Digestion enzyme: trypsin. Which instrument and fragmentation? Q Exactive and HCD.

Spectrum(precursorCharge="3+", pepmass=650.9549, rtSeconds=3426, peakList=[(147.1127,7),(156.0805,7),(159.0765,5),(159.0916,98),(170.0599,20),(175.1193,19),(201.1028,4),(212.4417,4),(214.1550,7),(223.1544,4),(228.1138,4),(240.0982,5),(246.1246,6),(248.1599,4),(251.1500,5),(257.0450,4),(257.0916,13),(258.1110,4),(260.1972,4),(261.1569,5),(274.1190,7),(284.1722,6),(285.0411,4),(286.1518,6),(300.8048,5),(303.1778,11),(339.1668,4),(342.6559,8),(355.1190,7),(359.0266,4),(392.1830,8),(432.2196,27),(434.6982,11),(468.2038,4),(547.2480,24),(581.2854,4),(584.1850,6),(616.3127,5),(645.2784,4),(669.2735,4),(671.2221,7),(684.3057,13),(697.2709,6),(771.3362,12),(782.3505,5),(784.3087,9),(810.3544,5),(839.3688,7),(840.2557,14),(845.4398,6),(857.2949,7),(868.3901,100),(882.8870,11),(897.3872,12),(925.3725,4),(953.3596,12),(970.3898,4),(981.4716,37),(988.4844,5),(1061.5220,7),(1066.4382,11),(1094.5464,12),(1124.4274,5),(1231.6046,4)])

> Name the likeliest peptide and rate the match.
WSNDGC[Carbamidomethyl]HILPSHDEGAR (almost certain)

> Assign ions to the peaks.
868.3901 y8, 159.0916 imm(W), 981.4716 y9, 432.2196 y4, 547.2480 y5, 175.1193 y1, 684.3057 y6, 771.3362 y7, 953.3596 b8-NH3, 1094.5464 y10, 882.8870 y16^2, 303.1778 y3, 1066.4382 b9-NH3, 434.6982 y8^2, 342.6559 y6^2, 857.2949 b7, 274.1190 b2, 355.1190 internal GC[Carbamidomethyl]H, 839.3688 y15^2, 286.1518 y3-NH3, 246.1246 a2, 782.3505 y14^2, 251.1500 internal HI, 616.3127 y11^2, 468.2038 internal GC[Carbamidomethyl]HI, 645.2784 p-NH3^3, 970.3898 b8, 223.1544 internal HI-CO, 1231.6046 y11

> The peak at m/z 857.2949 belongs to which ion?
The peak at m/z 857.2949 is b7: the first 7 residues (WSNDGCH), charge 1+.

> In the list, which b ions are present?
b2, b7 and b8.

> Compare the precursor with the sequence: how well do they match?
The calculated m/z equals 650.9552; accordingly, the error equals -0.5 ppm.